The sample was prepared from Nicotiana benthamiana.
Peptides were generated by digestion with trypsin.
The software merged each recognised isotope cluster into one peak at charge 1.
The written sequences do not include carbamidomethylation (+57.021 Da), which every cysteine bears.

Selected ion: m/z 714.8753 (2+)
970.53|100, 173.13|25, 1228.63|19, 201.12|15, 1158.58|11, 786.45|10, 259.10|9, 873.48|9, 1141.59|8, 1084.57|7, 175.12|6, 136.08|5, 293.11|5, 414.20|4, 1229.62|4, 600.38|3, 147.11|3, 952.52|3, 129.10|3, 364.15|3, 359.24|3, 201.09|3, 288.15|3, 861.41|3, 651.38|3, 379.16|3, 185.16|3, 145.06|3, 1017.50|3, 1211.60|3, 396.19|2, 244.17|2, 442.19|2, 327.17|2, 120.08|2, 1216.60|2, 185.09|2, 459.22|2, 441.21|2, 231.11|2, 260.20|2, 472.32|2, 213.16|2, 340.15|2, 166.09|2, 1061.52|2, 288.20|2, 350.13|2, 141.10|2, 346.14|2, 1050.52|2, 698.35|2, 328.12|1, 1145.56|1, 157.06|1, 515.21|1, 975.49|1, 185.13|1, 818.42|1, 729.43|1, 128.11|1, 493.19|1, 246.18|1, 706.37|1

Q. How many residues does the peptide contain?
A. Residues: 14.

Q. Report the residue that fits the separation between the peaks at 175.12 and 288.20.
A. Gap 113.08: leucine or isoleucine (L/I), residue mass 113.08.

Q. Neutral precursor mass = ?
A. It is 1427.736 Da, since (m/z − 1.00728) × 2 gives that value.

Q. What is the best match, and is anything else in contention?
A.
1. SISGNPSGEQLALR 0.99

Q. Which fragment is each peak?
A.
int. SG 145.06
a2 173.13
y1 175.12
int. PS 185.09
int. LA 185.13
b2 201.12
int. SGN 259.10
b3 288.15
y2 288.20
b4-H2O 327.17
y3 359.24
b5-H2O 441.21
b5-NH3 442.19
b5 459.22
y4 472.32
y5 600.38
y6 729.43
y7 786.45
y8 873.48
y9-H2O 952.52
y9 970.53
y10 1084.57
y11 1141.59
y12-NH3 1211.60
y12 1228.63

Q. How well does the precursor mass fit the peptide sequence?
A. Taking 714.8757 as the calculated m/z, the error equals -0.6 ppm.